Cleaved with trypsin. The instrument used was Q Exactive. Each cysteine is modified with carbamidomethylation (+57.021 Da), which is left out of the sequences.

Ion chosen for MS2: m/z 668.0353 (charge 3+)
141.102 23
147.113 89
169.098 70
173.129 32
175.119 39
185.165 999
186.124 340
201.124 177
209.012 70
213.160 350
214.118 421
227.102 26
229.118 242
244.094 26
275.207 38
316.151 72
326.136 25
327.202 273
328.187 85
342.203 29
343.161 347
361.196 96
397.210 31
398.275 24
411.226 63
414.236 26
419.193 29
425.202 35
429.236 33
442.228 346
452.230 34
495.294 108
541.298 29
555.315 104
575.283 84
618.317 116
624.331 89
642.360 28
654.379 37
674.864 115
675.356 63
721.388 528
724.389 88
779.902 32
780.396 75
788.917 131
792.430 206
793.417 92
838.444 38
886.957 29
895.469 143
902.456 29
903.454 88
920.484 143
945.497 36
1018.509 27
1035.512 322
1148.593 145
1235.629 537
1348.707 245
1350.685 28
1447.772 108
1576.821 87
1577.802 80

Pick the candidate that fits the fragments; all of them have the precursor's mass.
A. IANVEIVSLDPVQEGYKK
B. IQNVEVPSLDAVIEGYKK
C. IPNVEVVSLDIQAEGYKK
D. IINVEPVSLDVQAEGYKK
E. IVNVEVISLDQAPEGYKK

E, sequence IVNVEVISLDQAPEGYKK.

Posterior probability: 0.99
Assignments: 147.113 (y1 +K), 275.207 (y2 +K), 495.294 (y4 +GY), 624.331 (y5 +E), 721.388 (y6 +P), 361.196 (y6^2+), 792.430 (y7 +A), 920.484 (y8 +Q), 1035.512 (y9 +D), 1148.593 (y10 +L), 1235.629 (y11 +S), 618.317 (y11^2+), 1348.707 (y12 +I), 674.864 (y12^2+), 1447.772 (y13 +V), 724.389 (y13^2+), 1576.821 (y14 +E), 788.917 (y14^2+), 838.444 (y15^2+ +V), 895.469 (y16^2+ +N), 213.160 (b2 +IV), 327.202 (b3 +N), 555.315 (b5 +VE), 654.379 (b6 +V), 903.454 (y8-17), 452.230 (y8-17^2+), 779.902 (y14-18^2+), 780.396 (y14-17^2+), 886.957 (y16-17^2+), 185.165 (a2), 141.102 (int(AP-28)), 169.098 (int(AP)), 173.129 (int(IS-28)), 186.124 (int(VN-28)), 201.124 (int(IS)), 214.118 (int(VN)), 227.102 (int(PE)), 229.118 (int(VE)), 244.094 (int(DQ)), 316.151 (int(SLD)), 328.187 (int(VEV)), 342.203 (int(EVI)), 343.161 (int(NVE)), 429.236 (int(EVIS)), 442.228 (int(VNVE)), 575.283 (int(PEGYK))